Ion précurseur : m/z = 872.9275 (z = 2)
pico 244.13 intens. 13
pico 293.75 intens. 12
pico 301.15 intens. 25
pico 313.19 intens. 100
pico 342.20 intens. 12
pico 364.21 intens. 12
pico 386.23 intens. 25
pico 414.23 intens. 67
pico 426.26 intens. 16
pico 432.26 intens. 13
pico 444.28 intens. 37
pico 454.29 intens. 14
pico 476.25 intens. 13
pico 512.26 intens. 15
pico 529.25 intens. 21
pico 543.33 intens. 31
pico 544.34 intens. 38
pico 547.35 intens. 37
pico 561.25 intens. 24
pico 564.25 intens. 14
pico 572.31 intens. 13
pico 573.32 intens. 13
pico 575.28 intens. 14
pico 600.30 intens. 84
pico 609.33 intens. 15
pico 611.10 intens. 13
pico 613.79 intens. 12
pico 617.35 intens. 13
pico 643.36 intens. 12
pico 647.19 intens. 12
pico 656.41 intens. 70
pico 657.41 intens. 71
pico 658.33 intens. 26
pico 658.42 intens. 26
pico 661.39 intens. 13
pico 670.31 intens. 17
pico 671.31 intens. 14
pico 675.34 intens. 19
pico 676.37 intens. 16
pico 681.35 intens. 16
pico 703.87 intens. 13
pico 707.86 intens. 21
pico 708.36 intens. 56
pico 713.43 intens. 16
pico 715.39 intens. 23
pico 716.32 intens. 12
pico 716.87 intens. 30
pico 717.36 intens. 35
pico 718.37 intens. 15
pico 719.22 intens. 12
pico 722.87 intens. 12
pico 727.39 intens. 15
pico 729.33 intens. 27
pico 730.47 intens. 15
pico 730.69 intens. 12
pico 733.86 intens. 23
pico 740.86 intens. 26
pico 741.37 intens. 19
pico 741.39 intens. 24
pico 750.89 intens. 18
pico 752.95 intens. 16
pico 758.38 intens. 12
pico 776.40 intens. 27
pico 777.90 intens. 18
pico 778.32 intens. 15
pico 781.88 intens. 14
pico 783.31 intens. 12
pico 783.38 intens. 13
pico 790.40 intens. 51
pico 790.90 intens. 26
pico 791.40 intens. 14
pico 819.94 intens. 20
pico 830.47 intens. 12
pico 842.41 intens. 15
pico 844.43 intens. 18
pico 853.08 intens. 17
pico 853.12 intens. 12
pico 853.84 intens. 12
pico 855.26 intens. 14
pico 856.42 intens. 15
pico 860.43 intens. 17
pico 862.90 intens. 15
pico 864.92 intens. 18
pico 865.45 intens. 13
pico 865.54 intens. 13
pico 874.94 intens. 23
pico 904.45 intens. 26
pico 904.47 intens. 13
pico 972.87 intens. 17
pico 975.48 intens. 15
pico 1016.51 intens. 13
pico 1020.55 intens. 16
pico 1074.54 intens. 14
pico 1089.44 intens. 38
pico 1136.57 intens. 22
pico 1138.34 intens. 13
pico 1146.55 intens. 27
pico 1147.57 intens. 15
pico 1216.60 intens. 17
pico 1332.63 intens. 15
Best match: TDKVVIGM(+15.99)DVAASEFF
Confidence: 99%
Chemical formula: C78H121N17O26S
Precursor mass error: +0.9 ppm
Share of listed intensity explained: 26%
Backbone bonds with an ion: 11 of 15
Assigned peaks: y2 (313.19), b4-H2O (426.26), b4 (444.28), y4 (529.25), b5 (543.33), y5 (600.30), b6 (656.41), y6 (671.31), b7 (713.43), b14 2+ (716.87), b15 2+ (790.40), b8 (860.43), b9 (975.48), b10 (1074.54), y10 (1089.44), b12 (1216.60)

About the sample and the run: Taxonomy: Homo sapiens. Sample details: material: neural retina; clinical group: healthy (no visual impairment). The proteins underwent chymotrypsin digestion. Tandem mass spectra were obtained on timsTOF Pro 2. Low-resolution MS/MS; allow 0.5 m/z on fragment masses.